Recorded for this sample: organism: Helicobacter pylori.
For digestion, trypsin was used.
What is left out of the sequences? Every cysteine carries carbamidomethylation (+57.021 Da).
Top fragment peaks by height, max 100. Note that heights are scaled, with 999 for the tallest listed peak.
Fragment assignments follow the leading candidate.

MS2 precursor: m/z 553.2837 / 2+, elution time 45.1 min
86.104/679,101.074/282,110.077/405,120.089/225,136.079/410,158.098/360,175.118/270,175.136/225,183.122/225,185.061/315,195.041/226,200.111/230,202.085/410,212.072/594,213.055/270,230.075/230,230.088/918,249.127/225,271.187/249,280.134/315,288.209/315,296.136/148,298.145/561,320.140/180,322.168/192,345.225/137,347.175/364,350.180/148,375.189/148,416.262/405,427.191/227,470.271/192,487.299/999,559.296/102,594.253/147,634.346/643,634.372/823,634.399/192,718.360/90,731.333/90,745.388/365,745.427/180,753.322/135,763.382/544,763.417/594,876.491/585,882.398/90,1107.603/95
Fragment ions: 175.118 -> y1, 288.209 -> y2, 416.262 -> y3, 487.299 -> y4, 634.372 -> y5, 763.417 -> y6, 876.491 -> y7, 230.075 -> b2, 158.098 -> y1-NH3, 271.187 -> y2-NH3, 470.271 -> y4-NH3, 745.388 -> y6-H2O, 212.072 -> b2-H2O, 213.055 -> b2-NH3, 202.085 -> a2, 347.175 -> FAQ internal, 101.074 -> imm(Q)
Proposed sequence: DNLEFAQLR
Posterior probability: 99%
Competing matches: n/a
Modified residues: none
Molecular formula: C48H76N14O16
Monoisotopic mass: 1104.5564 Da
Share of listed intensity explained: 46%
Bonds covered: 7 of 8
Order taken from the database: D1-N2